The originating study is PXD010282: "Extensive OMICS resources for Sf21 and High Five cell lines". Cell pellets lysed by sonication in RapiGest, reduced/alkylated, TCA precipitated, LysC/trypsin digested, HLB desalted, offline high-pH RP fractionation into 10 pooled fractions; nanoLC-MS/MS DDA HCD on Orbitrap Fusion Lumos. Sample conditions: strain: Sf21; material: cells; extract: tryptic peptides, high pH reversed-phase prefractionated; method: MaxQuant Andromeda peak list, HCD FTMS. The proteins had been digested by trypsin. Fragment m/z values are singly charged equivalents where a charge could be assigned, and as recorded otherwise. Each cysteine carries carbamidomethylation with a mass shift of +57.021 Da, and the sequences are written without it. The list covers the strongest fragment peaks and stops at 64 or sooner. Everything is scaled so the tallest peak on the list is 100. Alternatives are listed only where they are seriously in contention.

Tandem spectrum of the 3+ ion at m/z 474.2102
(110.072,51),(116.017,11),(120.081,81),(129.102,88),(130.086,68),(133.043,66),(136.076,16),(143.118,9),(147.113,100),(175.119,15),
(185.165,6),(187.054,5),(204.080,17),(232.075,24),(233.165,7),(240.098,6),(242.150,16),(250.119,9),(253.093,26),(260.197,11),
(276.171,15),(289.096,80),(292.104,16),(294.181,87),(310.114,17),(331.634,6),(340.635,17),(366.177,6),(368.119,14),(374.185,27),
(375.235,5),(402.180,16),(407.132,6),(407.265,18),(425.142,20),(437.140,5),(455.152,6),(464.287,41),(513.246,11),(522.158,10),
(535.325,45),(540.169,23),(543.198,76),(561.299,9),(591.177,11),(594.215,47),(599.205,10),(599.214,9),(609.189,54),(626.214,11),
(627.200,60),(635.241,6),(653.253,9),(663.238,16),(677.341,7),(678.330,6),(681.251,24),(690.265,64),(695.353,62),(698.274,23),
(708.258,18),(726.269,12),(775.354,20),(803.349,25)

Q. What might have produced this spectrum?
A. GDHDDSVCAGIFK, 99%

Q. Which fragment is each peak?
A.
  110.072 imm H
  120.081 imm F
  129.102 y(1)-H2O+
  130.086 y(1)-NH3+
  133.043 imm C(cam)
  147.113 y(1)+
  204.080 internal-CA-CO
  232.075 internal-CA
  242.150 internal-AGI
  253.093 internal-DH
  276.171 y(2)-H2O+
  289.096 internal-CAG
  292.104 b(3)-H2O+
  294.181 y(2)+
  310.114 b(3)+
  368.119 internal-DHD
  402.180 internal-CAGI
  407.132 b(4)-H2O+
  407.265 y(3)+
  425.142 b(4)+
  455.152 internal-HDDS
  464.287 y(4)+
  522.158 b(5)-H2O+
  535.325 y(5)+
  540.169 b(5)+
  599.205 a(6)+
  609.189 b(6)-H2O+
  627.200 b(6)+
  678.330 y(6)-NH3+
  695.353 y(6)+
  698.274 a(7)+
  708.258 b(7)-H2O+
  726.269 b(7)+

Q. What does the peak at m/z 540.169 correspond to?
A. What appears at m/z 540.169 is b(5)+, namely the first 5 residues (GDHDD), charge 1+.

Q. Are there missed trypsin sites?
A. The peptide contains none.

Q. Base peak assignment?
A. m/z 147.113 corresponds to y(1)+, i.e. the last residue (K), charge 1+.

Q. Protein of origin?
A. SFRICE_001867 (LOC118268870, A0A2H1WNZ7, Spodoptera frugiperda), residues 30 to 42.